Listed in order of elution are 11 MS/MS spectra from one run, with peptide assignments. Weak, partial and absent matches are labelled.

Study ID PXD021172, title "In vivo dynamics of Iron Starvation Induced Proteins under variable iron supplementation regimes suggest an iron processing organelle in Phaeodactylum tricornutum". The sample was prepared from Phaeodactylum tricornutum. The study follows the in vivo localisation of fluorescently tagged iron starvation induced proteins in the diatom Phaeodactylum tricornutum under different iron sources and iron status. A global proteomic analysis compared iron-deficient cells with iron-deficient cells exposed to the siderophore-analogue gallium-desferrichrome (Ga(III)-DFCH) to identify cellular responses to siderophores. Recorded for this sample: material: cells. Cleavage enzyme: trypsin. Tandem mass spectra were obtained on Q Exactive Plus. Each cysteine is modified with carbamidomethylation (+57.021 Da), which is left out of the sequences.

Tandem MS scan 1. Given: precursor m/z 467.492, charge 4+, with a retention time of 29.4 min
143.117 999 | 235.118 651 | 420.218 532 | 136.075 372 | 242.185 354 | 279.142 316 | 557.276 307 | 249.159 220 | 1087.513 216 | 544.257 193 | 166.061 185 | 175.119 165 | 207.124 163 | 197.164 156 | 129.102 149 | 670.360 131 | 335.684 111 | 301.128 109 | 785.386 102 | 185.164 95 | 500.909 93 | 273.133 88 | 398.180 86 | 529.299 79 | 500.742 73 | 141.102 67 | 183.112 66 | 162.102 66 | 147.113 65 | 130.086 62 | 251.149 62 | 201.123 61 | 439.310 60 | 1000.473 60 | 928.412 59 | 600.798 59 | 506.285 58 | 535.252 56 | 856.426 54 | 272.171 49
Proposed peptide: none found

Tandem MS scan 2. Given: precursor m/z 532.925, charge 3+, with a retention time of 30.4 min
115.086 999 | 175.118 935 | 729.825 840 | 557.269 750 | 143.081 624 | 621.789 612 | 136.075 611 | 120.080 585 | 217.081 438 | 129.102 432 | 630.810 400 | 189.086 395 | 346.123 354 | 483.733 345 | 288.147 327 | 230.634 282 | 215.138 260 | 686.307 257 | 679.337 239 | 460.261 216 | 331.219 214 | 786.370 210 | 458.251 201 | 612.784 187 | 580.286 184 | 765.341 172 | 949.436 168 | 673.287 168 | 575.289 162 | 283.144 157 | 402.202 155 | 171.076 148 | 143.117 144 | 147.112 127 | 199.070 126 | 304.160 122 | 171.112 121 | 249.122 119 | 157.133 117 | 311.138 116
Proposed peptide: not identified

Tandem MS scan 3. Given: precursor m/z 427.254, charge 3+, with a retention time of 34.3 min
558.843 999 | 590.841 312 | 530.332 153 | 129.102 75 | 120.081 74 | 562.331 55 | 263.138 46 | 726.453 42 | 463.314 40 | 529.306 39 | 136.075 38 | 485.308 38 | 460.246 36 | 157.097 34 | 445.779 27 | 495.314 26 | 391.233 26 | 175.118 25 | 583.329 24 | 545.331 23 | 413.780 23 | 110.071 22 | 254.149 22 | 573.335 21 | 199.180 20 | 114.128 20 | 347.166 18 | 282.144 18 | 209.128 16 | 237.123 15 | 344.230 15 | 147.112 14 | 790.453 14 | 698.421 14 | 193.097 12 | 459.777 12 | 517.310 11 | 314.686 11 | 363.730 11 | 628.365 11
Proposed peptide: unassigned

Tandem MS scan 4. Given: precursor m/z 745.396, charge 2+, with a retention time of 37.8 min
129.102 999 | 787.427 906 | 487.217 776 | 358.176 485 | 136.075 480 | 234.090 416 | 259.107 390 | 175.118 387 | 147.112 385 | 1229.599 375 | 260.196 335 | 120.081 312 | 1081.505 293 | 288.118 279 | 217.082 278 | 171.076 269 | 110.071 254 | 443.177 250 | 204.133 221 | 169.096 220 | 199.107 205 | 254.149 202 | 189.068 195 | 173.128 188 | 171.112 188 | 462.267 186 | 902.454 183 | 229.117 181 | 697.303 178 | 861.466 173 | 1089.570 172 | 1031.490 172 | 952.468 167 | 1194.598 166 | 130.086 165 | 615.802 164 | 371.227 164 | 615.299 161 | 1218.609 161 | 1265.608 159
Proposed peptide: no peptide assigned

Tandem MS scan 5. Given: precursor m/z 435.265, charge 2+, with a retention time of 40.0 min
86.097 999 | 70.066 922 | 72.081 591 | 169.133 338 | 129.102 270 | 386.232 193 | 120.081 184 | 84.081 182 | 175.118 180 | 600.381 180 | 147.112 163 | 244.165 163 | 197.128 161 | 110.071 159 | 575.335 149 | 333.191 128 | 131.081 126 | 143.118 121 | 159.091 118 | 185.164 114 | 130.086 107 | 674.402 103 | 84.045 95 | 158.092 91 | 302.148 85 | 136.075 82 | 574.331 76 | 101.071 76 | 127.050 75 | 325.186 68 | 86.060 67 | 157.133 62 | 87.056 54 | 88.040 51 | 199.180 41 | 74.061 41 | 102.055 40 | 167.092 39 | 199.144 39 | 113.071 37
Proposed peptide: VPVGAIWK 65%
Annotation: 70.066 is immonium P, 72.081 is immonium V, 84.081 is immonium K-NH3, 86.097 is immonium L/I, 129.102 is y1-H2O, 130.086 is y1-NH3, 147.112 is y1, 159.091 is immonium W, 169.133 is a2, 197.128 is b2, 325.186 is PVGA internal, 333.191 is y2, 574.331 is y5

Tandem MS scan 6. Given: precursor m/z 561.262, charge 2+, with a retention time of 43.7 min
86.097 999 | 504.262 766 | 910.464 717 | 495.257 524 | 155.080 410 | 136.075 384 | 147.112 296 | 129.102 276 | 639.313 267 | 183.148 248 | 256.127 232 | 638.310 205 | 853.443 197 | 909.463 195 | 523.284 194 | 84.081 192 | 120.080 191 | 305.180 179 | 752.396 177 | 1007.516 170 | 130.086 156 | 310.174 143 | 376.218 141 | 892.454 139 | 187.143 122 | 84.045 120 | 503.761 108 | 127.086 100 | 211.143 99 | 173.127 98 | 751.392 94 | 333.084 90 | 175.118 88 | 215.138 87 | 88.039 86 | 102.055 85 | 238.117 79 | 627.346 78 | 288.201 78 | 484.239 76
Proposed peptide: no reliable match
Seems to contain ions of: LPGTIDFAGTK (2+), giving 147.112 is y1, 211.143 is b2, 305.180 is y3, 376.218 is y4, 523.284 is y5, 638.310 is y6, 909.463 is y9

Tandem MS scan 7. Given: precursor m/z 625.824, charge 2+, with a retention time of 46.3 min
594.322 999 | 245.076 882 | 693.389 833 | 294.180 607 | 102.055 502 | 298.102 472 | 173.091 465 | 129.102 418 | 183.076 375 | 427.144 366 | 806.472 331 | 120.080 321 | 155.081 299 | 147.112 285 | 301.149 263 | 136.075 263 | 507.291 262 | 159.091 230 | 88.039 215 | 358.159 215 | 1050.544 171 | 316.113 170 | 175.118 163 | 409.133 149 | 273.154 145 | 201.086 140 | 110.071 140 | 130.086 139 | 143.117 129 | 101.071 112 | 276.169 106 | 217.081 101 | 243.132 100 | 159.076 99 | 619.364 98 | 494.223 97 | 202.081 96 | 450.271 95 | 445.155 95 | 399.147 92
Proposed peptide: DEANKTLANFK 75%
Annotation: 88.039 is a1, 102.055 is immonium E, 120.080 is immonium F, 129.102 is y1-H2O, 130.086 is y1-NH3, 147.112 is y1, 217.081 is a2, 245.076 is b2, 276.169 is y2-H2O, 294.180 is y2, 298.102 is b3-H2O, 316.113 is b3, 693.389 is y6

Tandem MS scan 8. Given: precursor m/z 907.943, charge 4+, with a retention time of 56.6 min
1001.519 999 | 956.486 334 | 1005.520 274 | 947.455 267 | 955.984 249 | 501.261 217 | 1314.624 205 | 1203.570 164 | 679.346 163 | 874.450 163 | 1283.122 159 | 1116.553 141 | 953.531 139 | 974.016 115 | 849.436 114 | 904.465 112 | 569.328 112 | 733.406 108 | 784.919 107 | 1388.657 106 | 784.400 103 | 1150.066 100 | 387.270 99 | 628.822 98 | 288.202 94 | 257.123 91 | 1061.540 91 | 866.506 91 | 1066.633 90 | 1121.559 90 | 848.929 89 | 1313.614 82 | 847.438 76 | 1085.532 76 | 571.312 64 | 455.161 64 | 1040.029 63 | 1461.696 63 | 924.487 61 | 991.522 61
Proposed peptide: no reliable match

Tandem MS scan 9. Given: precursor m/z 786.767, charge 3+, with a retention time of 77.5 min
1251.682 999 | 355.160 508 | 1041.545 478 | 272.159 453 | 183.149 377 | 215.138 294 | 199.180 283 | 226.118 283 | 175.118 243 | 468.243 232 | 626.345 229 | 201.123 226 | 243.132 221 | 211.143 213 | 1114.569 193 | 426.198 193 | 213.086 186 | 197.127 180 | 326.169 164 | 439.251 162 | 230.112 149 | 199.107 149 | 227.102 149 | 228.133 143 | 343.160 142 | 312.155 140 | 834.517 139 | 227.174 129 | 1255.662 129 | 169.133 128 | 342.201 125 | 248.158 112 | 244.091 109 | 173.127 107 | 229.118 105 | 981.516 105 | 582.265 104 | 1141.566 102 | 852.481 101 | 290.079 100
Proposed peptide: no peptide assigned

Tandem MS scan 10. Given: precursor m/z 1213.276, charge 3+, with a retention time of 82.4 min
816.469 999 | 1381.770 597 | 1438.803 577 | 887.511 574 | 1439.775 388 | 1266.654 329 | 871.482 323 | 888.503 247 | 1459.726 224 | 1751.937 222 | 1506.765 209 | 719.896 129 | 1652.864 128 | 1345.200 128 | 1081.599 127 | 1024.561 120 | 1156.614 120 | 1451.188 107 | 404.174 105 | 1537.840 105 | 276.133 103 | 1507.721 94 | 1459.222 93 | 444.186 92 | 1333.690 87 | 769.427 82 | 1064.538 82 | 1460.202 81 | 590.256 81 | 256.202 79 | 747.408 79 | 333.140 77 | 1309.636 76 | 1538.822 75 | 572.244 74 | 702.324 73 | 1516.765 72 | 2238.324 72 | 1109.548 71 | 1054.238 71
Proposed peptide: unidentified

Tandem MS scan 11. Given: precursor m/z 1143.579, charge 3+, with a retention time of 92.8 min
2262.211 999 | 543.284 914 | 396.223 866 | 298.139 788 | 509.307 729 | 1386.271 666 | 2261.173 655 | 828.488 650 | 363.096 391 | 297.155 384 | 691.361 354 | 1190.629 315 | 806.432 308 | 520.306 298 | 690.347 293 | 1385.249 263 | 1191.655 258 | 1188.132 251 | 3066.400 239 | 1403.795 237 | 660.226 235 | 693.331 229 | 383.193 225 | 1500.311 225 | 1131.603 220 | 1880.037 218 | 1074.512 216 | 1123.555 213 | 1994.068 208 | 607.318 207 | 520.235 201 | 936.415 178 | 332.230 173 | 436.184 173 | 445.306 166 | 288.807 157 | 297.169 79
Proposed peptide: SDCPAEPQAVIPLGDLESFLVNFTPNTALGKK 60%
Annotation: 297.155 is PQA internal, 298.139 is PAE internal, 332.230 is y3, 363.096 is b3, 383.193 is PLGD internal, 396.223 is PQAV internal, 445.306 is y4, 509.307 is PQAVI internal, 660.226 is b6, 828.488 is y8, 1190.629 is y11, 1385.249 is y26 2+, 1994.068 is y18, 2261.173 is y21